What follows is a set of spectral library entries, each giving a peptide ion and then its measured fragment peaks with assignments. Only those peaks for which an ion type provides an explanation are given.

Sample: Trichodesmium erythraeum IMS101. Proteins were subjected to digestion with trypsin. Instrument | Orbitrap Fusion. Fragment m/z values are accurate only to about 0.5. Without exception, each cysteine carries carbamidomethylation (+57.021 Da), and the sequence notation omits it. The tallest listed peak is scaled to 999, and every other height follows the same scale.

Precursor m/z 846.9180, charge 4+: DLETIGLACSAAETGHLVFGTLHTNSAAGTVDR
175.1 442 y1
201.2 999 a2
229.1 690 b2
358.1 323 b3
372.2 215 y3-NH3
441.2 649 b4-H2O
459.2 267 b4
544.3 218 a5
554.2 251 b5-H2O
618.3 212 y6
776.4 407 y8
804.9 258 b16-H2O 2+ or y24 3+
823.9 336 y16 2+
858.4 240 y25 3+
882.1 284 y26 3+
890.4 364 y9
948.4 510 y18 2+
991.4 566 y10
992.4 246 y10 isotope
1028.0 330 y20 2+
1092.5 299 y21 2+
1128.0 287 y22 2+
1128.5 721 y11
1129.5 468 y11 isotope
1163.6 492 y23 2+
1207.0 291 y24 2+
1241.6 680 y12
1399.7 198 y14
1546.6 282 y15
Probability: 0.99

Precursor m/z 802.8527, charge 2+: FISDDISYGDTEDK
233.1 999 a2
261.1 269 b2
391.1 98 y3
492.2 304 y4
493.2 103 y4 isotope
560.2 123 b5-H2O
607.2 121 y5
664.2 220 y6
827.3 216 y7
914.3 349 y8
915.4 94 y8 isotope
1027.3 163 y9
1344.5 229 y12
1345.4 139 y12 isotope
Probability: 0.99